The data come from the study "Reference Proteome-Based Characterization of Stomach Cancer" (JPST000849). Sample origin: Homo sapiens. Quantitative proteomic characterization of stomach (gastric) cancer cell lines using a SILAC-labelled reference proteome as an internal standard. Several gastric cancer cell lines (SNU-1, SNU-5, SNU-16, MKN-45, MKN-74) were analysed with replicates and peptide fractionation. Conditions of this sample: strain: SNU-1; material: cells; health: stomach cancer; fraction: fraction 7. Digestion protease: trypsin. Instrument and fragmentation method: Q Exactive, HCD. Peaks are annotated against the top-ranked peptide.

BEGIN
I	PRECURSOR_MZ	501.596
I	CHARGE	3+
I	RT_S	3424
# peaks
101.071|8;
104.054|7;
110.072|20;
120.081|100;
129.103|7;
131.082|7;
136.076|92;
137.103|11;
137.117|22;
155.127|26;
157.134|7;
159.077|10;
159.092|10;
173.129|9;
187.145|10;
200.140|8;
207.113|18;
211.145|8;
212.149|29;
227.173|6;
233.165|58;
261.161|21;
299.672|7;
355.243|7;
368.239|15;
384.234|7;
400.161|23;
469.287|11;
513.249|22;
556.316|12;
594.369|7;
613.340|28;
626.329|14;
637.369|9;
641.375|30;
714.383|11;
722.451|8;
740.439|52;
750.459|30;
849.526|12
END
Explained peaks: imm H 110.072; imm F 120.081; internal TG-CO 131.082; imm Y 136.076; y1-H2O 137.117; y1 155.127; internal TG 159.077; y2 212.149; y4 368.239; b3 400.161; y5 469.287; b4 513.249; y6 556.316; y7 613.340; b5 626.329; y8 714.383
Interpretation: FDHILYTGSTGVGK[Label:13C(6)15N(2)], probability 0.99
Formula: C62[13C]6H103N15[15N]2O21 | Theoretical neutral mass: 1501.7656 Da | Matched intensity: 55% | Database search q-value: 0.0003 | Protein match: Aldehyde dehydrogenase, dimeric NADP-preferring (ALDH3A1, P30838) | Taxon: Homo sapiens | Residues whose order the peaks leave open: F1-H3, G11-V12